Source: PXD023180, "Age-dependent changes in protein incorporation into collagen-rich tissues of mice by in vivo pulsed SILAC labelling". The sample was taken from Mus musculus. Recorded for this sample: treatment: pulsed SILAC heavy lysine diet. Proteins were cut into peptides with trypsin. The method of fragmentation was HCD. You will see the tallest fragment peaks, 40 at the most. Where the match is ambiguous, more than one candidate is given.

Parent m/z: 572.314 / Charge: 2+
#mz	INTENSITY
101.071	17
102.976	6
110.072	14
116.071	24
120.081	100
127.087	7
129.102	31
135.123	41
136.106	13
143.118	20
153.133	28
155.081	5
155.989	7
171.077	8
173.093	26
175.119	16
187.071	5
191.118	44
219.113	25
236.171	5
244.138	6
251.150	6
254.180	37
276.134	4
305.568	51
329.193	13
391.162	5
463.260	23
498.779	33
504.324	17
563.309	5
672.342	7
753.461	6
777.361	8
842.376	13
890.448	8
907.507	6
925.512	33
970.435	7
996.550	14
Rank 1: FAGDK[Label:13C(6)]DHLTK[Label:13C(6)]
Estimated confidence: 99%
Other possibilities: none
Modifications: a heavy SILAC label on K5 and a heavy SILAC label on K10
Elemental formula: C38[13C]12H78N14O16
Calculated monoisotopic mass: 1142.6123 Da
Intensity explained: 64%
Backbone bonds with an ion: 8 of 9
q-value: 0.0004
Source protein: Protein S100-A10 (S100a10, P08207)
Protein's organism: Mus musculus
Neutral mass: 1142.613 Da
Order taken from the database: K5-D6
Labelled peaks: 110.072 imm. H, 120.081 imm. F, 135.123 y1-H2O+, 136.106 y1-NH3+, 153.133 y1+, 191.118 a2+, 219.113 b2+, 236.171 y2-H2O+, 251.150 int(HL), 254.180 y2+, 276.134 b3+, 391.162 b4+, 463.260 y8++, 498.779 y9++, 504.324 y4+, 563.309 p-H2O++, 753.461 y6+, 777.361 b7+, 890.448 b8+, 907.507 y8-H2O+, 925.512 y8+, 996.550 y9+